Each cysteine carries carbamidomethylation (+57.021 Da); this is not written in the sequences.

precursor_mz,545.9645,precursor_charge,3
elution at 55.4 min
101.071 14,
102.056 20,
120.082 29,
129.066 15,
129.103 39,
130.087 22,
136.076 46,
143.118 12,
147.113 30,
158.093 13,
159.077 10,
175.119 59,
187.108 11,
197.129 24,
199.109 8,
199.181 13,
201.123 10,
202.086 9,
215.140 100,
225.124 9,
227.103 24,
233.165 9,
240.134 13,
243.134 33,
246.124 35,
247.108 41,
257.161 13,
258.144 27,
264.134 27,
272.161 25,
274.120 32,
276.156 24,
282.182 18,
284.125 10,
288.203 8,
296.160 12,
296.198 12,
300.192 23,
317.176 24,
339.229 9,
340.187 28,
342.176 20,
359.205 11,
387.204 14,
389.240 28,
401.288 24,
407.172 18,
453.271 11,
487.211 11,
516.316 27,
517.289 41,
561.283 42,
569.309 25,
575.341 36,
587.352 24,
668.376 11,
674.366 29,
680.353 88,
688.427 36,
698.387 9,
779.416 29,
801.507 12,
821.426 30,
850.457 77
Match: LPELPEGANQADILR [fairly confident, 90%]
Modified residues: none
Molecular formula: C71H118N20O24
Calculated mass: 1634.8628 Da
Error: +5.4 ppm
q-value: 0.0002
Residues the ladder does not order: L1-E3, P5-Q10
Explained peaks: 101.071 [Q immonium] | 102.056 [E immonium] | 158.093 [y1-NH3] | 175.119 [y1] | 288.203 [y2] | 340.187 [b3] | 401.288 [y3] | 453.271 [b4] | 516.316 [y4] | 587.352 [y5] | 698.387 [y6-NH3]
Probably co-isolated: QYILSVLEK (2+), giving 147.113 [y1] | 276.156 [y2] | 389.240 [y3] | 575.341 [y5] | 688.427 [y6] | 801.507 [y7]

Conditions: Sample details: material: cell pellet. Protease for the digest: trypsin. Analysis was carried out on Q Exactive.